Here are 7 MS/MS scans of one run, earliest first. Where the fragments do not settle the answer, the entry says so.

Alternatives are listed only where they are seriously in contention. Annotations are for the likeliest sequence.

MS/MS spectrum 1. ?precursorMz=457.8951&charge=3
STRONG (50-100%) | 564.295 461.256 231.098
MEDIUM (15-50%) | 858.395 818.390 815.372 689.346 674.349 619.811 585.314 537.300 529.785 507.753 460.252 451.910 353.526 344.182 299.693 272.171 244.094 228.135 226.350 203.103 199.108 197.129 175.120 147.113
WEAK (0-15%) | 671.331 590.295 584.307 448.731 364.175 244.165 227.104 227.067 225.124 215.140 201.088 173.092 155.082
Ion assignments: 175.12: y1; 227.07: b2-NH3; 244.09: b2; 272.17: y2; 460.25: y4; 507.75: y9++; 564.30: y10++; 619.81: y11-NH3++; 858.40: y8
Proposed peptide: DQLRPGDESTPR via the M+1 peak
Confidence in the match: 99%
Formula: C55H91N19O22; Monoisotopic mass: 1369.6586 Da; Matched intensity: 28%; Neutral mass: 1370.663 Da (M+1 peak)

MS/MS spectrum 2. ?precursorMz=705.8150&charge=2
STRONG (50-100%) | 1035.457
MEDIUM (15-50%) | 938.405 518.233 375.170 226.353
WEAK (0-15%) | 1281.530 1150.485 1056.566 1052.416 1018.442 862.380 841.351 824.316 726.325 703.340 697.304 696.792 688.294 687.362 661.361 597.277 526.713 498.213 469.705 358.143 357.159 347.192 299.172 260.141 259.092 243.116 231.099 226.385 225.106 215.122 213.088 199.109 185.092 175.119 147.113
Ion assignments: 175.12: y1; 185.09: internal-DP-CO; 213.09: internal-DP; 243.12: b2-NH3; 260.14: b2; 357.16: b3-H2O; 358.14: b3-NH3; 375.17: b3; 469.71: y7++; 498.21: y3; 518.23: y8++; 597.28: y4; 726.33: y5; 841.35: y6; 938.41: y7; 1035.46: y8; 1150.49: y9; 1281.53: y10
Proposed peptide: KMDPPDEVC[Carbamidomethyl]YR via the M+1 peak
Confidence in the match: 99%
Formula: C59H92N16O20S2; Monoisotopic mass: 1408.6115 Da; Matched intensity: 70%; Neutral mass: 1409.615 Da (M+1 peak)

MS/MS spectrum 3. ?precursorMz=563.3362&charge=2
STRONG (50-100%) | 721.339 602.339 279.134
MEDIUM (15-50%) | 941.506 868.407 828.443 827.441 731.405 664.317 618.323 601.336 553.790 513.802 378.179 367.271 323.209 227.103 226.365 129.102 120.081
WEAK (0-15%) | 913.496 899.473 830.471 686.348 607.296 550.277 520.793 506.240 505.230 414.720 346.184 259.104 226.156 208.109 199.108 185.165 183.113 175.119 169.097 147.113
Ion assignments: 129.10: y1-H2O; 147.11: y1; 185.17: a2; 513.80: y9++; 618.32: y5; 731.41: y6; 830.47: y7
Proposed peptide: VLT[Dehydrated]VINQTQK
Confidence in the match: 40%
Neutral mass: 1124.658 Da

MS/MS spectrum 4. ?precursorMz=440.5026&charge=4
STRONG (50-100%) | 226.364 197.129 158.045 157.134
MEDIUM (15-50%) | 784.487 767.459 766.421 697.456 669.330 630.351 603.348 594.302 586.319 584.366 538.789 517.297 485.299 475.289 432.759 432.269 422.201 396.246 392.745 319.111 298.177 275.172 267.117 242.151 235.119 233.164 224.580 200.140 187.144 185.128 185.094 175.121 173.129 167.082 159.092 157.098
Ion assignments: 157.13: a2; 185.13: b2; 200.14: y2-H2O; 275.17: y3; 432.76: b8++; 630.35: y11++; 669.33: y6
Proposed peptide: AITTLHNLLLHQEGAK
Confidence in the match: 60%
Neutral mass: 1757.981 Da

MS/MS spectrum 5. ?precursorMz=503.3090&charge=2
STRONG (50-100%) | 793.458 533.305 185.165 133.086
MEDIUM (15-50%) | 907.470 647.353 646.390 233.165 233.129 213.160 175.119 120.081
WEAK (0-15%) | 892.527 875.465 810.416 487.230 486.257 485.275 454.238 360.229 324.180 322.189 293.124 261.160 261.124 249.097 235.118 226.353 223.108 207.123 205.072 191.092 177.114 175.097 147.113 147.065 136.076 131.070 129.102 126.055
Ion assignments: 120.08: imm(F); 175.12: y1; 185.17: a2; 213.16: b2; 233.17: internal-FL-CO; 261.16: internal-FL; 360.23: b3; 533.31: y5; 646.39: y6; 793.46: y7; 892.53: y8
Proposed peptide: LVFLGSTLR
Confidence in the match: 99%
Formula: C47H80N12O12; Monoisotopic mass: 1004.6019 Da; Matched intensity: 55%; Neutral mass: 1004.603 Da

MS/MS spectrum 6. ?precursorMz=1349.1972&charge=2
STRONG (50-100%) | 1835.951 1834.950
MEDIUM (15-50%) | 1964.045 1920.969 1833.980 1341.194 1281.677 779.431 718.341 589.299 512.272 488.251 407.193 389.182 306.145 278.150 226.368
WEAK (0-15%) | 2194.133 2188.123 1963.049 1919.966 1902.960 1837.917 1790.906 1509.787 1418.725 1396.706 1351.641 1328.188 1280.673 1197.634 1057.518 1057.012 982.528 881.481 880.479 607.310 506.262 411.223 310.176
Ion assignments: 278.15: a2; 306.15: b2; 310.18: y2; 389.18: b3-H2O; 407.19: b3; 411.22: y3; 488.25: b4-H2O; 506.26: b4; 512.27: y4; 589.30: b5-H2O; 607.31: b5; 718.34: b6-H2O; 779.43: y7; 880.48: y8; 881.48: y8 iso1; 1280.67: y12
Proposed peptide: [Carbamidomethyl]-TFTVTEKPEVIDASELTPAVTTYK
Confidence in the match: 40%
Neutral mass: 2696.380 Da

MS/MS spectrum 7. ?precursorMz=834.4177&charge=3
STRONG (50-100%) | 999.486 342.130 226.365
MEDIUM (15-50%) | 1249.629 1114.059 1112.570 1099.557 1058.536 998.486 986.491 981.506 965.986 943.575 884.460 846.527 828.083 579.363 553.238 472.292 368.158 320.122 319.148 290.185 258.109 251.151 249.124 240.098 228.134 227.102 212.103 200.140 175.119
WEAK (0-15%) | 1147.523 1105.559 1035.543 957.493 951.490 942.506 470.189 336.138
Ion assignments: 175.12: y1; 828.08: prec-NH3+++; 942.51: y8
Proposed peptide: QC[Carbamidomethyl]HLLLDVFNSTEHELTVSTR via the M+2 peak
Confidence in the match: 45%
Neutral mass: 2500.231 Da (M+2 peak)

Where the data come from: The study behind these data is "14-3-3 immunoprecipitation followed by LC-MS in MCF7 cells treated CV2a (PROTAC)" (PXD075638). Taxon: Homo sapiens. The study tests whether a molecular glue-based PROTAC (CV2a), linking a 14-3-3/ERα stabilizer to a VHL ligand, stabilizes the 14-3-3/ERα complex in cells. MCF7 cells were treated with vehicle (DMSO) or 10 µM CV2a for 6 or 24 h, and endogenous 14-3-3 was immunoprecipitated and its interactors were profiled by label-free LC-MS/MS. Sample conditions: strain: MCF7; material: cells; extract: pan-14-3-3 immunoprecipitation. The peptides result from digestion with trypsin. How were the spectra acquired? On Orbitrap Exploris 480, using HCD.